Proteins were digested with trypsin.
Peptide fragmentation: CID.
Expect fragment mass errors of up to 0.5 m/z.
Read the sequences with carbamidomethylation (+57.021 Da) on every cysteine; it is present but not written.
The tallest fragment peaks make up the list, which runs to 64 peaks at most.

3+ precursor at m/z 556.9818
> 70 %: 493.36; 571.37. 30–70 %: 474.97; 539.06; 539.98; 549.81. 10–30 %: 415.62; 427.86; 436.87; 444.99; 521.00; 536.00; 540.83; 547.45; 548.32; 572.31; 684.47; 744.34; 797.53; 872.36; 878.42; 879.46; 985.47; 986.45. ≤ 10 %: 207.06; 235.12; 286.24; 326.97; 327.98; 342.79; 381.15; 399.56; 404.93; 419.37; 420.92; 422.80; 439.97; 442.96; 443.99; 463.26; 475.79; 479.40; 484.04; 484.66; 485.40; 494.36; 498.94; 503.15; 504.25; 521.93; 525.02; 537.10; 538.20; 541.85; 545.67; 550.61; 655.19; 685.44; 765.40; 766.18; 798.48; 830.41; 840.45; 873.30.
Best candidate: SFDHSVAQIIPLTLK (confidence 0.99)
Mods: none
Theoretical neutral mass: 1667.9247 Da
Explained intensity: 51%
Backbone bonds with an ion: 6 of 14
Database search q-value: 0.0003
Observed mass: 1667.924 Da
Explained peaks: 207.06: a2, 235.12: b2, 286.24: y5++, 342.79: y6++, 427.86: b8-H2O++, 436.87: b8++, 463.26: y8++, 493.36: b9++, 498.94: y9++, 549.81: b10++, 571.37: y5, 572.31: y5 iso1, 684.47: y6, 685.44: y6 iso1, 744.34: b7, 797.53: y7, 798.48: y7 iso1, 872.36: b8, 873.30: b8 iso1, 985.47: b9, 986.45: b9 iso1